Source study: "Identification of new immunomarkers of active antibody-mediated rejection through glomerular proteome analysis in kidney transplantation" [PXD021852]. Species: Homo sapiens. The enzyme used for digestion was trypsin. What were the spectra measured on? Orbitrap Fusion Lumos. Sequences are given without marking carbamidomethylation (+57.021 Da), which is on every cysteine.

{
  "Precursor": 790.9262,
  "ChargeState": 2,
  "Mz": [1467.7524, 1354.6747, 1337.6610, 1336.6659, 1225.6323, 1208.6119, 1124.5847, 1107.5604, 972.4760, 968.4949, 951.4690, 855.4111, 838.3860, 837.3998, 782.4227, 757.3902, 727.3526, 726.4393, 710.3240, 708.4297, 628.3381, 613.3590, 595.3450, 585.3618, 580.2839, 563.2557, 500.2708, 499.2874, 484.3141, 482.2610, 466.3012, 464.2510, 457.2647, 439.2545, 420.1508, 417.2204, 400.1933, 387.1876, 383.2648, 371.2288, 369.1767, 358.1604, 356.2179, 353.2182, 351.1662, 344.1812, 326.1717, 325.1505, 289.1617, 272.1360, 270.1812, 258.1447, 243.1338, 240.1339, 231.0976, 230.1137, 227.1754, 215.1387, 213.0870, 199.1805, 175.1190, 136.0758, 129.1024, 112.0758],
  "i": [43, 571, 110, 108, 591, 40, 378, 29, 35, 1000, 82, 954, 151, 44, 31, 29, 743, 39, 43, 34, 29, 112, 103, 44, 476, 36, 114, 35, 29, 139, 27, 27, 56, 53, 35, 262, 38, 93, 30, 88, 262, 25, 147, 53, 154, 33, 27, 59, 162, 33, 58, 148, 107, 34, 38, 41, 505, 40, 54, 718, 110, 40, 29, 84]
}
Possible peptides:
  LLETK(+27.99)LQFYQNR (0.90)
Chemical formula: C72H113N19O21; Theoretical neutral mass: 1579.8358 Da; Error: +1.3 ppm; Cleavages seen: 11 of 11; Observed mass: 1579.838 Da; Order taken from the database: none
Peaks accounted for:
968.49 y7
855.41 y6
727.35 y5
199.18 a2
1225.63 y9
1354.67 y10
227.18 b2
580.28 y4
1124.58 y8
417.22 y3
369.18 ETK(+27.99)-H2O internal
289.16 y2
838.39 y6-NH3
258.14 TK(+27.99) internal
356.22 b3
500.27 LETK(+27.99) internal
613.36 b5
1337.66 y10-H2O isotope
175.12 y1
1336.67 y10-H2O
243.13 LE internal
595.35 b5-H2O
387.19 ETK(+27.99) internal
371.23 TK(+27.99)L internal
951.47 y7-NH3
270.18 K(+27.99)L internal
457.26 b4
213.09 ET-H2O internal
353.22 TK(+27.99)L-H2O internal
439.25 b4-H2O
585.36 a5
1467.75 y11
710.32 y5-NH3
215.14 LE-CO internal
136.08 immonium Y
1208.61 y9-NH3
726.44 b6
400.19 y3-NH3
231.10 ET internal
563.26 y4-NH3
499.29 TK(+27.99)LQ internal
240.13 TK(+27.99)-H2O internal
708.43 b6-H2O
344.18 LET internal
272.14 y2-NH3
1107.56 y8-NH3
326.17 LET-H2O internal